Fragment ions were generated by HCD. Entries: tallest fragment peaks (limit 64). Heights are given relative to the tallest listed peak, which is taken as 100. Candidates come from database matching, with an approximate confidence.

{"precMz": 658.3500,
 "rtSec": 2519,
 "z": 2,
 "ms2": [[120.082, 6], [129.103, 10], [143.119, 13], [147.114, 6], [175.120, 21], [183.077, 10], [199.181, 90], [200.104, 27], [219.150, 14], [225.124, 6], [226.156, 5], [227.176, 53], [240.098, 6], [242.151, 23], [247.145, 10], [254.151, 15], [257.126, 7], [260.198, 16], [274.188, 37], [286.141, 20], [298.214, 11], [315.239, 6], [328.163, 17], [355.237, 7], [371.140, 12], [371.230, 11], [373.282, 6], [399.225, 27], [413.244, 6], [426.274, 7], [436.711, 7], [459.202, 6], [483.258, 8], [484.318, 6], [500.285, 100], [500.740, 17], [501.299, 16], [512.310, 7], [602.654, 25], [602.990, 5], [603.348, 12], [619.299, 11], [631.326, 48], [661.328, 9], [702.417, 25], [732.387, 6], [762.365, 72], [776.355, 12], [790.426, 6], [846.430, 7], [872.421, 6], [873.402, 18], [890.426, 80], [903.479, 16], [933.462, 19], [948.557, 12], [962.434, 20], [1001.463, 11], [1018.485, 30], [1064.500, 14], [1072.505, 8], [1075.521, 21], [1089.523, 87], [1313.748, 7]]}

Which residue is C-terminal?
R = arginine.

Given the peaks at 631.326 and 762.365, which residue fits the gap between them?
Difference 131.039, in line with methionine (M) (residue mass 131.040).

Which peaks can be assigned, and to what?
175.12 (y1 +R), 274.19 (y2 +V), 500.29 (y4 +PE), 631.33 (y5 +M), 762.37 (y6 +M), 890.43 (y7 +Q), 1018.49 (y8 +Q), 1089.52 (y9 +A), 227.18 (b2 +LI), 298.21 (b3 +A), 426.27 (b4 +Q), 483.26 (y4-NH3), 872.42 (y7-H2O), 873.40 (y7-NH3), 436.71 (y7-H2O^2), 1001.46 (y8-NH3), 500.74 (y8-H2O^2), 1072.51 (y9-NH3), 199.18 (a2), 200.10 (int. AQ), 257.13 (int. QQ), 328.16 (int. AQQ), 459.20 (int. AQQM)

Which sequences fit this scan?
LIAQQMMPEVR (almost certain)

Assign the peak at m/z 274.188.
m/z 274.188 is due to y2, that is, the last 2 residues (VR), charge 1+.

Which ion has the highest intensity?
It is y4 at m/z 500.285: the last 4 residues (PEVR), charge 1+.